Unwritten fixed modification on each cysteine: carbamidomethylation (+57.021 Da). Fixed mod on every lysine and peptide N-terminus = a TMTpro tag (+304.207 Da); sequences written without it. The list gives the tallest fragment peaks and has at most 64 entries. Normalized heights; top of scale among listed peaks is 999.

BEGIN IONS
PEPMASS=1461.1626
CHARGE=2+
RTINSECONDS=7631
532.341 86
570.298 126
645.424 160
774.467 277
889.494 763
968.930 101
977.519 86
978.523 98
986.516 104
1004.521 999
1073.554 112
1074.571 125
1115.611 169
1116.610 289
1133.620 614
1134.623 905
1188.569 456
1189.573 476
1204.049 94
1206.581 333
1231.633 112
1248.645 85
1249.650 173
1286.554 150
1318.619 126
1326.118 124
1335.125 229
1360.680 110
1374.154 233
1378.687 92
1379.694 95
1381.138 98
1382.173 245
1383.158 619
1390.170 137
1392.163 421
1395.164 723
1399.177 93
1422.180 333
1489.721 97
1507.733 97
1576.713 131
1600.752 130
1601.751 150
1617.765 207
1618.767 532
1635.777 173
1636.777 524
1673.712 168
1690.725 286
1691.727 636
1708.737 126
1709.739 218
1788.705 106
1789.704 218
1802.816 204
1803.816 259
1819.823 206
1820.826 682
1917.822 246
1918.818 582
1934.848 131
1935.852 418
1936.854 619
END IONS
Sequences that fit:
  NLLEDDS[+79.9663]DEEEDFFLRGPSGPR (highly likely)
Modifications: phosphorylation on S7
Molecular formula: C116[13C]7H187N30[15N]2O48P
Error: +0.6 ppm
Explained intensity: 33%
Bonds covered: 9 of 21
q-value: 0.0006
Peak assignments: 1004.52 b6, 889.49 b5, 1133.62 y10, 1189.57 b8-H3PO4 M+1, 1188.57 b8-H3PO4, 1690.73 b12-H3PO4, 774.47 b4, 1789.70 b12 M+1, 1617.77 y14-H2O, 1819.82 y16-H3PO4, 1635.78 y14, 1115.61 y10-H2O, 645.42 b3, 1286.55 b8, 1934.85 y17-H3PO4, 570.30 y6, 1788.71 b12, 986.52 b6-H2O, 532.34 b2, 1248.65 y11

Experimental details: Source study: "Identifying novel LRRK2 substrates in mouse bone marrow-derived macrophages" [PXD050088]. Sample: Mus musculus. Experimental condition: material: bone marrow-derived macrophages. The protease here was trypsin. MS2 spectra: CID, acquired on Orbitrap Eclipse.